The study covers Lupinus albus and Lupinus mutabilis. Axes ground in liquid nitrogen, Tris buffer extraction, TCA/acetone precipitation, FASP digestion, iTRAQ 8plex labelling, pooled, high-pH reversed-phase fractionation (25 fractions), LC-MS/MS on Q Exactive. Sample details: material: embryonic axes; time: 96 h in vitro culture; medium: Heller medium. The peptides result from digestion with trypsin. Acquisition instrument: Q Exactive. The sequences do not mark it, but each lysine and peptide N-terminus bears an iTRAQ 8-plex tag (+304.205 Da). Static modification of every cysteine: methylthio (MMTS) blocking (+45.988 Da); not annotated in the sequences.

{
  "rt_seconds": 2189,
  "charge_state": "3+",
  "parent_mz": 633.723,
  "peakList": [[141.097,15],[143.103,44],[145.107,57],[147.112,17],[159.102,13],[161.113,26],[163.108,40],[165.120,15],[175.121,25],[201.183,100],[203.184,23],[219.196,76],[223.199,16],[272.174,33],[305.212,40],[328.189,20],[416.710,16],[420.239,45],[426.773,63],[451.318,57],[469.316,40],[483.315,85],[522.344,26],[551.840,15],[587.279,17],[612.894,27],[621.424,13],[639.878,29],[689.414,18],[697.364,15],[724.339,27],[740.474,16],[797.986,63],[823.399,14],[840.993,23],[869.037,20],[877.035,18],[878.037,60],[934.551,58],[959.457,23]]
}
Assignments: 451.318 y1 +K, 621.424 y3 +VA, 934.551 y6 +PSE, 740.474 y8^2 +KI, 420.239 b1 +D, 426.773 b2^2 +K, 483.315 b3^2 +I, 639.878 b6^2 +PSE, 689.414 b7^2 +V, 305.212 tag ion
Plausible peptides:
1. DKIPSEVAK | fairly confident, 90%
Modified residues: only the fixed ones; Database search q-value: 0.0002